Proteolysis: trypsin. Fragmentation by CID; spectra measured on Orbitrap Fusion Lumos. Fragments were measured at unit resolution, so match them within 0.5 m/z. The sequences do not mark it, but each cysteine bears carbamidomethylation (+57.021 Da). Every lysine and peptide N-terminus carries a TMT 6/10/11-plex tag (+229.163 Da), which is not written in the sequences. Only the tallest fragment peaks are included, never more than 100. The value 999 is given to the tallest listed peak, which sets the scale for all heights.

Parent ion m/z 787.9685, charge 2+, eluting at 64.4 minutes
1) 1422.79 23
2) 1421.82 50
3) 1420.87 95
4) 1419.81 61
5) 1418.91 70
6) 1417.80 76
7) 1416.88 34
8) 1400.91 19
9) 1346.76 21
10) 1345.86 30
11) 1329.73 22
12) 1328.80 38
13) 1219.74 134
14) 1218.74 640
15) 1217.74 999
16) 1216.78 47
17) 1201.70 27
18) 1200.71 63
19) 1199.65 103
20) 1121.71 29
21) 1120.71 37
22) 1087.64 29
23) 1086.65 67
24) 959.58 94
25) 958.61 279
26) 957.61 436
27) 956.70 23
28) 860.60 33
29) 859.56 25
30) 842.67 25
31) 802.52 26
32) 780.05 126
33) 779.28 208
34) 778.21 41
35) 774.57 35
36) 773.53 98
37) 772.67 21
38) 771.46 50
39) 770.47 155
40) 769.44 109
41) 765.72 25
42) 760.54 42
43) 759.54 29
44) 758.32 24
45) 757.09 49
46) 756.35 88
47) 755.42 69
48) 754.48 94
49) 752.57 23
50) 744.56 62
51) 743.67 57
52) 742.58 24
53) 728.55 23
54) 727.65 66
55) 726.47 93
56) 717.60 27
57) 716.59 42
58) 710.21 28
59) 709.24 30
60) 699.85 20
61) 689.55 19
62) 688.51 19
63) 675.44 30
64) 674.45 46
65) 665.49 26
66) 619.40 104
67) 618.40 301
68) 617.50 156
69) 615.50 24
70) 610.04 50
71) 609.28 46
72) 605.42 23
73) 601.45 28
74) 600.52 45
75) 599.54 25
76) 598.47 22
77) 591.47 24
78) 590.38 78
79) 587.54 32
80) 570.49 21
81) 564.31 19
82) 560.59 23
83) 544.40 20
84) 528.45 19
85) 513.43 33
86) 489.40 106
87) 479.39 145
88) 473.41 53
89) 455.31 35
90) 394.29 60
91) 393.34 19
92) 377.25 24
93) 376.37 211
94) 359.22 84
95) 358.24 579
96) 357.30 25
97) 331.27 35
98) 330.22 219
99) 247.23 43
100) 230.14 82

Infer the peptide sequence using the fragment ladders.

The neutral mass calculated from the precursor m/z 787.9685 and charge 2+ is 1573.922 Da.

y-ion series, C-terminus onward, starting at 19.018 (water plus a proton):
y1 376.37: +357.35 = K(+229.16)
y2 489.40: +113.03 = L/I
y3 617.50: +128.10 = Q
y4 716.59: +99.09 = V
y5 773.53: +56.94 = G
y6 860.60: +87.07 = S
y7 957.61: +97.01 = P
y8 1120.71: +163.10 = Y
y9 1217.74: +97.03 = P
The whole peptide (MH+) lies 357.19 above the last y ion, matching Q with the terminal +229.16

b-ion series, N-terminus onward, starting at 1.007 (a proton):
b1 358.24: +357.23 = Q with the terminal +229.16
b2 455.31: +97.07 = P
b3 618.40: +163.09 = Y
b5 802.52: +184.12 = possibly A + L/I, or P + S
b6 859.56: +57.04 = G
b8 1086.65: +227.09 = possibly A + R, or L/I + N, or Q + V
b9 1199.65: +113.00 = L/I
Mass difference, last b ion to MH+ minus H2O: 357.27 = K(+229.16)

QPYPSGVQIK is the matched peptide, and its calculated mass is 1573.923 Da. Caveat: nothing in these steps tells L from I.

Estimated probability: 99%
Annotated peaks:
* 330.22 = a1
* 358.24 = b1
* 359.22 = b1 isotope
* 376.37 = y1
* 377.25 = y1 isotope
* 455.31 = b2
* 479.39 = y7++
* 489.40 = y2
* 590.38 = a3
* 599.54 = y3-H2O
* 617.50 = y3
* 618.40 = b3
* 619.40 = b3 isotope
* 716.59 = y4
* 773.53 = y5
* 774.57 = y5 isotope
* 779.28 = p-H2O++
* 802.52 = b5
* 859.56 = b6
* 860.60 = y6
* 957.61 = y7
* 1086.65 = b8
* 1087.64 = b8 isotope
* 1120.71 = y8
* 1121.71 = y8 isotope
* 1199.65 = b9
* 1217.74 = y9
* 1218.74 = y9 isotope